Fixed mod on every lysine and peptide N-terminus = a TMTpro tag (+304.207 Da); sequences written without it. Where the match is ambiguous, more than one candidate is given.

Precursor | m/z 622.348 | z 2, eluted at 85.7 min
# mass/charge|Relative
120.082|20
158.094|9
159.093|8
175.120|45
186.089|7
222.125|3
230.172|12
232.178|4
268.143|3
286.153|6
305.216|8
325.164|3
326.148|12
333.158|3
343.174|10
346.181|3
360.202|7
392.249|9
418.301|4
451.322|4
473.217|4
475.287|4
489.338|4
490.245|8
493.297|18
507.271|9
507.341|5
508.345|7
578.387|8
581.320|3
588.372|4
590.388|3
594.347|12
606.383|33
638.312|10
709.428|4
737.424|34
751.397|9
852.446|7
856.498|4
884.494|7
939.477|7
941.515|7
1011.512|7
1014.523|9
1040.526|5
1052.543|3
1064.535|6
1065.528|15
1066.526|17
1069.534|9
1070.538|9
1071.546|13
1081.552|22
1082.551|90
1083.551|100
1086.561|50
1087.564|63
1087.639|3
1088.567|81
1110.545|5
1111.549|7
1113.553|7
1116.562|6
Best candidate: STLMFGQR (confidence 99%)
Calculated monoisotopic mass: 1242.6715 Da
Explained intensity: 31%
Backbone bonds with an ion: 7 of 7
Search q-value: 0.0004
Residues whose order the peaks leave open: none
Peak annotations: 120.08 imm(F); 158.09 y1-NH3; 175.12 y1; 286.15 y2-NH3; 305.22 intact tag; 333.16 int FGQ; 343.17 y3-NH3; 346.18 int TLM; 360.20 y3; 392.25 b1; 475.29 b2-H2O; 490.25 y4-NH3; 493.30 b2; 507.27 y4; 578.39 a3; 588.37 b3-H2O; 606.38 b3; 638.31 y5; 709.43 a4; 737.42 b4; 751.40 y6; 852.45 y7; 856.50 a5; 884.49 b5; 941.52 b6; 1052.54 b7-NH3

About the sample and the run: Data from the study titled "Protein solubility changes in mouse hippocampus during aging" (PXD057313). The sample comes from Mus musculus. The sample: run type: fraction series; material: hippocampus; fraction: 7. The proteins underwent trypsin digestion. Run on Orbitrap Exploris 480, fragmented with HCD.